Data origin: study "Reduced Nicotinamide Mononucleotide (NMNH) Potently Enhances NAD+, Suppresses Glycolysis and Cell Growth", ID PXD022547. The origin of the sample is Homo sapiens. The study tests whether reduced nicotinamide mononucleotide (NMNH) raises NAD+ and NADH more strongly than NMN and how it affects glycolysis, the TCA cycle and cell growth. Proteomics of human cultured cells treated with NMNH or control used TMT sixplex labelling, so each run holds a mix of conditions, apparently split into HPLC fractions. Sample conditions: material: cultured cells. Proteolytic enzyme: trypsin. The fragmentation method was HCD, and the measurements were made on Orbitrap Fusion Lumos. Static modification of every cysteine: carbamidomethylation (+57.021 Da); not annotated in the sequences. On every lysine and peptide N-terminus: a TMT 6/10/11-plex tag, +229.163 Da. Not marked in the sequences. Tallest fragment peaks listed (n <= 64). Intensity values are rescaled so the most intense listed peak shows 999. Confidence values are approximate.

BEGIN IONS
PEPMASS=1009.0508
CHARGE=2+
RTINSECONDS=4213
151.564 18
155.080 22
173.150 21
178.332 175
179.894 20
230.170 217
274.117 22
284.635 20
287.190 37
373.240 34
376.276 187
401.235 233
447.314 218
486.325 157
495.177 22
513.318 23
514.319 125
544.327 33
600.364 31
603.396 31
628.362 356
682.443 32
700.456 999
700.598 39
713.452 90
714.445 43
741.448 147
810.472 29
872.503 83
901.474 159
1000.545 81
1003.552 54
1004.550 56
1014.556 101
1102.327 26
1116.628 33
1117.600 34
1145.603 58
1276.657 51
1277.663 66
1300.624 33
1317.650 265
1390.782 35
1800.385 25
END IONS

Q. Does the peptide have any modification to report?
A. No modification to report.

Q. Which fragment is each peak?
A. 376.28 y(1) +K | 447.31 y(2) +A | 700.46 y(5) +PGV | 872.50 y(7) +GD | 1003.55 y(8) +M | 1116.63 y(9) +L | 1276.66 y(10) +C | 287.19 b(1) +G | 401.24 b(2) +N | 514.32 b(3) +I | 628.36 b(4) +N | 741.45 b(5) +I | 901.47 b(6) +C | 1014.56 b(7) +L | 1145.60 b(8) +M | 1317.65 b(10) +GD | 1300.62 b(10)-NH3 | 373.24 a(2) | 486.33 a(3) | 600.36 a(4) | 713.45 a(5) | 1117.60 a(8) | 1000.55 p-NH3++ | 155.08 int PG | 230.17 intact tag | 1004.55 y(8) M+1 | 1277.66 y(10) M+1

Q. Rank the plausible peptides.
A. GNINICLMGDPGVAK [0.99]